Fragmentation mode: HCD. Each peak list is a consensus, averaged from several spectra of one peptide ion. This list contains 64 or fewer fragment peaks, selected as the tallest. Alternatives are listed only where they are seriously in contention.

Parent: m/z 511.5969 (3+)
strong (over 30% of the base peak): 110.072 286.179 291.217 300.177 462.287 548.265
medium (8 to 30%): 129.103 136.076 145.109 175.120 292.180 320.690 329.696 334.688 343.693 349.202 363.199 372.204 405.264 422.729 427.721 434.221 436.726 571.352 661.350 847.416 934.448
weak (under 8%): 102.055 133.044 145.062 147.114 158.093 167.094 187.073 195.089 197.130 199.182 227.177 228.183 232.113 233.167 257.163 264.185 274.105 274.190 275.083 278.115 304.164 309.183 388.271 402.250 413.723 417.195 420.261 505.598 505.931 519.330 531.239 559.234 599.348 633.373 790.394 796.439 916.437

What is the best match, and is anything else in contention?
(+144.10)-FIGHSGEINC(+57.02)VR
Match probability: 99%

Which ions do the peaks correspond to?
102.06 -> imm E | 110.07 -> imm H | 133.04 -> imm C(cam) | 145.06 -> SG internal | 145.11 -> tag ion | 158.09 -> y1-17 | 167.09 -> GH-28 internal | 175.12 -> y1 | 187.07 -> GE internal | 195.09 -> GH internal | 257.16 -> y2-17 | 264.19 -> a1 | 274.11 -> SGE internal | 274.19 -> y2 | 275.08 -> NC(+57.02) internal | 292.18 -> b1 | 300.18 -> b4^2 | 334.69 -> b5-18^2 | 343.69 -> b5^2 | 363.20 -> b6-18^2 | 372.20 -> b6^2 | 405.26 -> b2 | 417.20 -> y3-17 | 427.72 -> b7-18^2 | 434.22 -> y3 | 436.73 -> b7^2 | 462.29 -> b3 | 505.60 -> p-18^3 | 505.93 -> p-18^3 iso1 | 531.24 -> y4-17 | 548.27 -> y4 | 571.35 -> a4 | 599.35 -> b4 | 661.35 -> y5 | 790.39 -> y6 | 847.42 -> y7 | 916.44 -> y8-18 | 934.45 -> y8

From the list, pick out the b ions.
b1, b2, b3, b4, b5, b6 and b7.

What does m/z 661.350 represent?
m/z 661.350 is due to y5, that is, the last 5 residues (INCVR), charge 1+.